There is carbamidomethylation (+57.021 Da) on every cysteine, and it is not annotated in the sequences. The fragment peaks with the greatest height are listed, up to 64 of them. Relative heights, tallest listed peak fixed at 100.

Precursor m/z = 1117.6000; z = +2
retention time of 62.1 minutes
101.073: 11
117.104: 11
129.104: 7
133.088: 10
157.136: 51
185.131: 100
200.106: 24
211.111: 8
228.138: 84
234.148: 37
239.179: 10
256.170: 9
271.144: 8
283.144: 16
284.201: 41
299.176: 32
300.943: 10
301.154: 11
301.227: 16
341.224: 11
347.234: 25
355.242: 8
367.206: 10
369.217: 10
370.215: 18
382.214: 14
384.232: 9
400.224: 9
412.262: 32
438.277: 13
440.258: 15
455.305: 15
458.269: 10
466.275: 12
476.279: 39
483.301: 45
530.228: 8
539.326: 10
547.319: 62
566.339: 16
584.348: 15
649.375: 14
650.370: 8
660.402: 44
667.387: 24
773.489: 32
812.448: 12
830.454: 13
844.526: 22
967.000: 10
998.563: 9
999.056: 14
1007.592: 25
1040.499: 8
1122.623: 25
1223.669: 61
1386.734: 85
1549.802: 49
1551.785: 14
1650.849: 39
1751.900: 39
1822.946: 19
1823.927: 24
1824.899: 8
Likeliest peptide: AIVQATTYYTDYALLAEISK
Probability: 99%
Modifications: none; Calculated monoisotopic mass: 2233.1518 Da; Cleavages seen: 17 of 19; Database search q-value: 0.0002; Protein match: Pyridoxal 5'-phosphate synthase subunit PdxS (pdxS, A0A1D2KR74); Protein's organism: Brochothrix thermosphacta; Order not shown by the fragments: A1-I2, S19-K20
Identified fragments: 101.07 [immonium Q] | 129.10 [y1-H2O] | 157.14 [a2] | 185.13 [b2] | 200.11 [int(QA)] | 228.14 [int(VQ)] | 234.15 [y2] | 283.14 [int(QAT-H2O)] | 284.20 [b3] | 299.18 [int(VQA)] | 301.15 [int(QAT)] | 341.22 [int(IVQ)] | 347.23 [y3] | 400.22 [int(VQAT)] | 412.26 [b4] | 455.31 [a5] | 458.27 [y4-H2O] | 466.28 [b5-NH3] | 476.28 [y4] | 483.30 [b5] | 547.32 [y5] | 566.34 [b6-H2O] | 584.35 [b6] | 660.40 [y6] | 667.39 [b7-H2O] | 773.49 [y7] | 830.45 [b8-H2O] | 844.53 [y8] | 967.00 [y17-H2O^2+] | 1007.59 [y9] | 1122.62 [y10] | 1223.67 [y11] | 1386.73 [y12] | 1549.80 [y13] | 1650.85 [y14] | 1751.90 [y15] | 1822.95 [y16]

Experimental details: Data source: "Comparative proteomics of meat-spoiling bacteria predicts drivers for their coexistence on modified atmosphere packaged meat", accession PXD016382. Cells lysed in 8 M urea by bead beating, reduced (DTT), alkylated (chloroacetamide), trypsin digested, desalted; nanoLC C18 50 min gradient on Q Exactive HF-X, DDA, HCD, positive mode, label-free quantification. The sample: material: bacterial cells; medium: meat simulation medium; time: exponential growth phase. The proteins had been digested by trypsin. Instrument: Q Exactive HF-X (fragmentation by HCD).